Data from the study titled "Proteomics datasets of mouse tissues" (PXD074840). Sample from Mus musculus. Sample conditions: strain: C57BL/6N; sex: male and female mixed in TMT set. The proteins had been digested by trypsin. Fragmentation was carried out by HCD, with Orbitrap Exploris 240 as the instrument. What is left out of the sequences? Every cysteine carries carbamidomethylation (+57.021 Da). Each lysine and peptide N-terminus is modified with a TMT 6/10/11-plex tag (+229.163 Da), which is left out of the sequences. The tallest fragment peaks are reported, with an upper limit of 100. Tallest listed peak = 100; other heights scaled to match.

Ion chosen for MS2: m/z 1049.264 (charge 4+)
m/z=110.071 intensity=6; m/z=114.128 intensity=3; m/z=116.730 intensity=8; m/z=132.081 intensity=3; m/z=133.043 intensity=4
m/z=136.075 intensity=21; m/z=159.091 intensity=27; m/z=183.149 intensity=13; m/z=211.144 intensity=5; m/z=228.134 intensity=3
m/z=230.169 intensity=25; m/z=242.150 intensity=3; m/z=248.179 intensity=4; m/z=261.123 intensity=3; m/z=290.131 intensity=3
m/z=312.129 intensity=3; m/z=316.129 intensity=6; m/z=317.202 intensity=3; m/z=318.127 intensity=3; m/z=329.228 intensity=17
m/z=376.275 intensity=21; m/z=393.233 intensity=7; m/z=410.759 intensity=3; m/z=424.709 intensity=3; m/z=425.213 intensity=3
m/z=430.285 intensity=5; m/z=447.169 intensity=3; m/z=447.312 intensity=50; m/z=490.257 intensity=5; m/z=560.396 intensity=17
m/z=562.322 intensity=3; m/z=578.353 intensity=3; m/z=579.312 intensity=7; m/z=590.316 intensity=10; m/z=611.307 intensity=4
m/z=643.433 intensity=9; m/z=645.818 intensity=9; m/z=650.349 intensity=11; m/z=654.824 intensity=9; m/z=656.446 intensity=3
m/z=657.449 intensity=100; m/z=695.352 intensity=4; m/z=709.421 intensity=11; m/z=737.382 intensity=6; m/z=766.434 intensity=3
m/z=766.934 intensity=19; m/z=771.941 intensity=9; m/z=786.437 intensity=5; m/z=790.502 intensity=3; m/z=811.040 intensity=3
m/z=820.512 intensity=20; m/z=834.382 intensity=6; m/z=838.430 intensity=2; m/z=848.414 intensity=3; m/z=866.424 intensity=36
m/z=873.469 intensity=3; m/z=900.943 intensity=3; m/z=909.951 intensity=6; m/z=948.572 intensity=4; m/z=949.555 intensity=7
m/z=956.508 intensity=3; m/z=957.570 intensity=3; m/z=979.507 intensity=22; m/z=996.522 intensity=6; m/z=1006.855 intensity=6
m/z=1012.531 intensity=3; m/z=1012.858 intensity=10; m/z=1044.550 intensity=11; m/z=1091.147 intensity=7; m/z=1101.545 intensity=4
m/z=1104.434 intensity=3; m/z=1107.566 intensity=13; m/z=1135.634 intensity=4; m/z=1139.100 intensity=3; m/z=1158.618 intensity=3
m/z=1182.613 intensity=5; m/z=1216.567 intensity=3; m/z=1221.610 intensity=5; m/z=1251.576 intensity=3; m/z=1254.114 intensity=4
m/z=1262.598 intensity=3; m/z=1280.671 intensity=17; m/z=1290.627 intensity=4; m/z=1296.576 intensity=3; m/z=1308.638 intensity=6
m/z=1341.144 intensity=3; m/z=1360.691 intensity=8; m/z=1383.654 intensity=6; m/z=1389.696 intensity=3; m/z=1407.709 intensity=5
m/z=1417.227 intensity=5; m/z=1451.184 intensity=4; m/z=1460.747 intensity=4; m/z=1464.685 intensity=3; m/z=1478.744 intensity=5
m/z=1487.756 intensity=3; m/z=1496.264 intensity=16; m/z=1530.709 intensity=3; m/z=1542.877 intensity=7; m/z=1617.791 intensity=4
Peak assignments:
- y1+ +K, 376.28
- y2+ +A, 447.31
- y3+ +I, 560.40
- y4+ +P, 657.45
- y4++, 329.23
- y5+ +Y, 820.51
- y5++, 410.76
- y6+ +E, 949.56
- y7+ +W, 1135.63
- b1+ +Y, 393.23
- b2+ +W, 579.31
- b3+ +A, 650.35
- b4+ +S, 737.38
- b5+ +E, 866.42
- b6+ +L, 979.51
- b7+ +Q, 1107.57
- b8+ +N, 1221.61
- b9+ +S, 1308.64
- b10+ +V, 1407.71
- b11+ +A, 1478.74
- b23++, 1464.69
- y2-NH3+, 430.29
- b5-H2O+, 848.41
- b9-H2O+, 1290.63
- b10-H2O+, 1389.70
- b11-H2O+, 1460.75
- a5+, 838.43
- internal PI-CO, 183.15
- internal PI, 211.14
- internal VQ, 228.13
- internal LQ, 242.15
- internal YP, 261.12
- internal MW-CO, 290.13
- internal WE, 316.13
- internal MW, 318.13
- internal MWE, 447.17
- imm(H), 110.07
- imm(C(cam)), 133.04
- imm(Y), 136.08
- imm(W), 159.09
- intact tag, 230.17
Call: YWASELQNSVAYECVQLHGGWGYMWEYPIAK, 99%
Monoisotopic mass: 4193.0221 Da
Intensity explained: 61%
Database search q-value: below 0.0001
Organism: Mus musculus
Observed mass: 4193.027 Da
Order not fixed by the main ion series: Y12-Y23